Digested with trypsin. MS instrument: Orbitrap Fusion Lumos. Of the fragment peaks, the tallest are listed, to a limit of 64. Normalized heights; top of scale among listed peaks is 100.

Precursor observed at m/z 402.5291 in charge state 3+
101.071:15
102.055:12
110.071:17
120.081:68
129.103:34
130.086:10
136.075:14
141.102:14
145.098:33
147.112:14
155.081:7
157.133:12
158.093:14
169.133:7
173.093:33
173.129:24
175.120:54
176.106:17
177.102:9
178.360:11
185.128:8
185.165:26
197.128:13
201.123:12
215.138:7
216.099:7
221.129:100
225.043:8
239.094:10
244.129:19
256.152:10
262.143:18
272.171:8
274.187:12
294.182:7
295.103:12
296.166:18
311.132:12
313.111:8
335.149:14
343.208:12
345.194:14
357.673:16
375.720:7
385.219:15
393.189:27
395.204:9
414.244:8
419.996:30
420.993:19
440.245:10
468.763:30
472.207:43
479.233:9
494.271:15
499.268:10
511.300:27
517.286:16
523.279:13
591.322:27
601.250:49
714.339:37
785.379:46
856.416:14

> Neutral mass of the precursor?
Evaluating 3 × (m/z − 1.00728) gives 1204.565 Da.

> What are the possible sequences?
TFTAALEHC[Carbamidomethyl]R
How sure: 0.99

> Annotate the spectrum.
a2 (221.129) | imm F (120.081) | y1 (175.120) | y4 (601.250) | y6 (785.379) | y3 (472.207) | y5 (714.339) | TA-CO internal (145.098) | TA internal (173.093) | y6++ (393.189) | TAA internal (244.129) | imm H (110.071) | y5++ (357.673) | y2 (335.149) | y7 (856.416) | y1-NH3 (158.093) | AL-CO internal (157.133) | imm E (102.055) | y8++ (479.233) | AL internal (185.128) | TA-H2O internal (155.081)

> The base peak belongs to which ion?
At m/z 221.129 the ion is a2, which denotes the first 2 residues (TF), charge 1+, minus CO.